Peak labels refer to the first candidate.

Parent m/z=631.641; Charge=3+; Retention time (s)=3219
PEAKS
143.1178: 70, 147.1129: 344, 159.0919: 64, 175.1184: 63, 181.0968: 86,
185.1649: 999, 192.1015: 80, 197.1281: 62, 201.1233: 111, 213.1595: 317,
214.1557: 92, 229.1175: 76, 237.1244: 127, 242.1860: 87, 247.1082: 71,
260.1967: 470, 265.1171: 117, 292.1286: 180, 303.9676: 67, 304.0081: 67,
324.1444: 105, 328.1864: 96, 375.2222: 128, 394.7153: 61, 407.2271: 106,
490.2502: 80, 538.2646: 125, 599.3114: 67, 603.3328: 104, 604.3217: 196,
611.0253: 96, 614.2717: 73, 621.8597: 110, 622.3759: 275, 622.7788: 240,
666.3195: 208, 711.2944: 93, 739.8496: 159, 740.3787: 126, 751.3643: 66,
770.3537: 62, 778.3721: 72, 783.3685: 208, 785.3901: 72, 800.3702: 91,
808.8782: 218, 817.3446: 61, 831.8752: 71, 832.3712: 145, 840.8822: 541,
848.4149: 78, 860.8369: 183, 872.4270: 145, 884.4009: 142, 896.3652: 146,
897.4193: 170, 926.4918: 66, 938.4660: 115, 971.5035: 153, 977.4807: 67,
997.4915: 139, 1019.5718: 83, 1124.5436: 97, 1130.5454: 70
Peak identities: 147.1129 = y1, 185.1649 = a2, 201.1233 = internal-LD-CO, 213.1595 = b2, 229.1175 = internal-LD, 242.1860 = y2-H2O, 260.1967 = y2, 328.1864 = b3, 375.2222 = y3, 490.2502 = y4, 603.3328 = y5, 666.3195 = y11 2+, 739.8496 = y12 2+, 751.3643 = y13-CH4SO 2+, 783.3685 = y13 2+, 808.8782 = y14-CH4SO 2+, 831.8752 = y14-H2O 2+, 832.3712 = y14-NH3 2+, 840.8822 = y14 2+, 897.4193 = y15 2+, 926.4918 = y7, 1130.5454 = y9
Match: VLDSFSNGM[+15.9949]K[+58.0055]HLDDLK - 75%; else other - 25%

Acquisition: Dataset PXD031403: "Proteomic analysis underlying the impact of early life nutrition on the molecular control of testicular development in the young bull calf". The sample analysed here came from Bos taurus. Recorded for this sample: material: testes parenchyma. Enzyme: trypsin. Fragmentation by HCD; spectra measured on Q Exactive.